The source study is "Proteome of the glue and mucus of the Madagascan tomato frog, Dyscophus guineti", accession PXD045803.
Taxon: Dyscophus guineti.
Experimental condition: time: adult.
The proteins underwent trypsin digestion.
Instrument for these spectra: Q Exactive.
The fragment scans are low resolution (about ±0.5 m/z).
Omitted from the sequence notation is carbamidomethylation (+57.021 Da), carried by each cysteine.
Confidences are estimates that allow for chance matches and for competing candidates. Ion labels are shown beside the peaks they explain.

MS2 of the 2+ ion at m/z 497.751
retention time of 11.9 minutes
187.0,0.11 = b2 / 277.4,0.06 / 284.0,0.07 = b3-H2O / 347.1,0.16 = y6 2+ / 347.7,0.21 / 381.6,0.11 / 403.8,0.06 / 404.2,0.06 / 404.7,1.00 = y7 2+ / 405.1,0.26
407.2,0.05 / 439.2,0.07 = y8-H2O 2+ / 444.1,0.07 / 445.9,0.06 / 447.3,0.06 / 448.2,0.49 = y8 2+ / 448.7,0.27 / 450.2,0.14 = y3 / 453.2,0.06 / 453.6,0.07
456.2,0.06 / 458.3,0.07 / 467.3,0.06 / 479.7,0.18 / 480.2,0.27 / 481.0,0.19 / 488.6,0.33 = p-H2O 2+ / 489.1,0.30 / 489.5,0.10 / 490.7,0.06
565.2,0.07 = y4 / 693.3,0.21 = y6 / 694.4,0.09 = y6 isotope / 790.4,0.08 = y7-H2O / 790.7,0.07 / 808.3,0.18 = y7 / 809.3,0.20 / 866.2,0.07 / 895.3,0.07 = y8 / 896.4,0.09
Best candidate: VSN(deam)GADRFK (confidence 98%)
Modifications: deamidation on N3
Chemical formula: C42H67N13O15
Share of listed intensity explained: 50%
Cleavages seen: 5 of 8
Protein: Galectin (A0AAU7BBE0)